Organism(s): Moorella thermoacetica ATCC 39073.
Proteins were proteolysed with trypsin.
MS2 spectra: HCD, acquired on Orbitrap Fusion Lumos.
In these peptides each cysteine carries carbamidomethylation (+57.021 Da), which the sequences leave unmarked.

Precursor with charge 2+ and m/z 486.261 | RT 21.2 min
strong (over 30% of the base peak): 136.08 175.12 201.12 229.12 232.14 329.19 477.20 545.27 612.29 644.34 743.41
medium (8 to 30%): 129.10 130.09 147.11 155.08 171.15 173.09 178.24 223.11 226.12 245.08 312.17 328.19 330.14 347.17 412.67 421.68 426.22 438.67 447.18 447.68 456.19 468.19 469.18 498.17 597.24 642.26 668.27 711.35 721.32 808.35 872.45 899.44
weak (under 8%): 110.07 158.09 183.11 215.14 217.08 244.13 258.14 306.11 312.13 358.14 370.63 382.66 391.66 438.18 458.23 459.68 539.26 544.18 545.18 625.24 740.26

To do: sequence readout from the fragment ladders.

Precursor m/z 486.261 at 2+ works out to 970.507 Da neutral mass.

y series | from C-terminus | start H2O + H+ (19.018):
y1 175.12: +156.10 = R
y2 232.14: +57.02 = G
y3 329.19: +97.05 = P
y4 458.23: +129.04 = E
y5 545.27: +87.04 = S
y6 644.34: +99.07 = V
y7 743.41: +99.07 = V
y8 872.45: +129.04 = E
MH+ - last y ion: 99.06 = V

Here is the b series, read from the N-terminus and starting from a proton (1.007):
b2 229.12: +228.11 = a gap that may be D + L/I, or E + V, or M + P (this step gives no order)
b3 328.19: +99.07 = V

The peptide that matches is VEVVSEPGR, with a calculated mass of 970.508 Da.

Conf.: firm
Peak assignments:
- 158.09: y1-NH3+
- 175.12: y1+
- 201.12: a2+
- 229.12: b2+
- 232.14: y2+
- 312.17: y3-NH3+
- 328.19: b3+
- 329.19: y3+
- 458.23: y4+
- 545.27: y5+
- 644.34: y6+
- 743.41: y7+
- 872.45: y8+